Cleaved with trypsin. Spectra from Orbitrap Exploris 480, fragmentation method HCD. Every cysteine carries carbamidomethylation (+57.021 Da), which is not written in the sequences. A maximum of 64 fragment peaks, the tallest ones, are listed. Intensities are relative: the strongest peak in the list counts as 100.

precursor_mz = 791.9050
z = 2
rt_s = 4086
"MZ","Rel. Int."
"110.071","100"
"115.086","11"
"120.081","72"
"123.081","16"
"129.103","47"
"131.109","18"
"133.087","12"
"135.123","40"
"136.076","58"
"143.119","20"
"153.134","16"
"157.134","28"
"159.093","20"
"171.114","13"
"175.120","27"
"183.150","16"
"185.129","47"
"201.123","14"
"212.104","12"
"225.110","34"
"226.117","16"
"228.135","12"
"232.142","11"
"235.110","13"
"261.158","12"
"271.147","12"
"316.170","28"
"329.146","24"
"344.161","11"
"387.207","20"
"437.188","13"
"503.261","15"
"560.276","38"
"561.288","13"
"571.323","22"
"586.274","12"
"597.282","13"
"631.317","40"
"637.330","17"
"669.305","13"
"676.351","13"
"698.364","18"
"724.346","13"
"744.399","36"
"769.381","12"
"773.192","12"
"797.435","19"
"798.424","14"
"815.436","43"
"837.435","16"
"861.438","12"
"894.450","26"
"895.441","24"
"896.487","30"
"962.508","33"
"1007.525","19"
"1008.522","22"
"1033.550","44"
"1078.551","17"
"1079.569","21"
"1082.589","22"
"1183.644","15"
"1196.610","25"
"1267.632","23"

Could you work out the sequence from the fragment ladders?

Precursor m/z 791.9050 at 2+ works out to 1581.795 Da neutral mass.

Reading from the C-terminal end, the y series starts at water plus a proton (19.018):
y2 261.158: +242.140 = tentatively E + L/I, or K + N, order unknown
y4 503.261: +242.103 = tentatively N + Q, order unknown
y5 560.276: +57.015 = G
y6 631.317: +71.041 = A
y7 744.399: +113.082 = L/I
y8 815.436: +71.037 = A
y9 962.508: +147.072 = F
y10 1033.550: +71.042 = A
y11 1196.610: +163.060 = Y
y12 1267.632: +71.022 = A
Last y -> MH+ (whole peptide): 315.17 = an unread stretch

b series, N-terminal residue first, counted from a proton (1.007):
b2 185.129: +184.122 = tentatively A + L/I, order unknown
b3 316.170: +131.041 = M
b4 387.207: +71.037 = A

Putting the steps together: [184.122 Da]MAYAFALAG[242.103 Da][242.140 Da]. This is not a full sequence. Leu and Ile weigh the same, so both are written L.

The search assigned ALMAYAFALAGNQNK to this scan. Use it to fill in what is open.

Gap 184.122 -> AL (184.121)
Gap 242.103 -> NQ (242.102)
Gap 242.140 -> NK (242.138)
Peptide mass: 1581.797 Da (calculated).

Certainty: high, 99%
Identified fragments: 120.081 [imm(F)]; 129.103 [y1-H2O]; 136.076 [imm(Y)]; 157.134 [a2]; 185.129 [b2]; 261.158 [y2]; 316.170 [b3]; 387.207 [b4]; 437.188 [int MAYA]; 503.261 [y4]; 560.276 [y5]; 631.317 [y6]; 744.399 [y7]; 798.424 [y8-NH3]; 815.436 [y8]; 962.508 [y9]; 1033.550 [y10]; 1196.610 [y11]; 1267.632 [y12]